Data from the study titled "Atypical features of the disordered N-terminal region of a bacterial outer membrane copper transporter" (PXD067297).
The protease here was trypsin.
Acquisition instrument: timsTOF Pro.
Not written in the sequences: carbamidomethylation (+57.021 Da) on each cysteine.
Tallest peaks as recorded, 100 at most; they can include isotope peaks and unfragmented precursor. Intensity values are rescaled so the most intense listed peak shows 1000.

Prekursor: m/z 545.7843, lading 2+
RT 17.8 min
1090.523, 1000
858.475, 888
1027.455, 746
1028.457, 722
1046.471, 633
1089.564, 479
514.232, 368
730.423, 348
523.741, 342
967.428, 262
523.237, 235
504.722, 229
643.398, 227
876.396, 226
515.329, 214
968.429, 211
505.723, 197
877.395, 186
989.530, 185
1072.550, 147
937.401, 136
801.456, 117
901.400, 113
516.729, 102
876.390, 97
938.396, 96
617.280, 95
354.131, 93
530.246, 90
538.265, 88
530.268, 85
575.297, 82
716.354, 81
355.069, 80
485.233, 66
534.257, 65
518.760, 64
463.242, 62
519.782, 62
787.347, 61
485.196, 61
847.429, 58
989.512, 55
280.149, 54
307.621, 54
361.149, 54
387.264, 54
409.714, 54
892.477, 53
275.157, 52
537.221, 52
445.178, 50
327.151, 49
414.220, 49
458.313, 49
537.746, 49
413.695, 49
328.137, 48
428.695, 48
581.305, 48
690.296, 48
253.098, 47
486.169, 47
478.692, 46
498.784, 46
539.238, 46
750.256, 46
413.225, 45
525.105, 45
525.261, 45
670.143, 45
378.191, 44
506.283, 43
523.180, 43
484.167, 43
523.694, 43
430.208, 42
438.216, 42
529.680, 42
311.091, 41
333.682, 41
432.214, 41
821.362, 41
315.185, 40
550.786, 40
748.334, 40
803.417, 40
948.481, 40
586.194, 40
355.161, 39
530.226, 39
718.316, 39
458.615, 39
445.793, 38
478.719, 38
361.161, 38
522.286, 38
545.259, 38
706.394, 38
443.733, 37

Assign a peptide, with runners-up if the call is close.
  TMGASQGAVLR (0.99)

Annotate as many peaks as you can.
- b4, 361.149
- y3, 387.264
- y4, 458.313
- y5, 515.329
- y6, 643.398
- y7, 730.423
- y8, 801.456
- y9, 858.475
- y10, 989.512

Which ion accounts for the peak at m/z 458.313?
m/z 458.313 corresponds to y4, i.e. the last 4 residues (AVLR), charge 1+.

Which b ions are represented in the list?
b4.

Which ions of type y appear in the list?
y3, y4, y5, y6, y7, y8, y9 and y10.

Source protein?
Lipoprotein releasing system transmembrane protein lolE (CCNA_02007, A0A0H3C9A2), residues 319 to 329.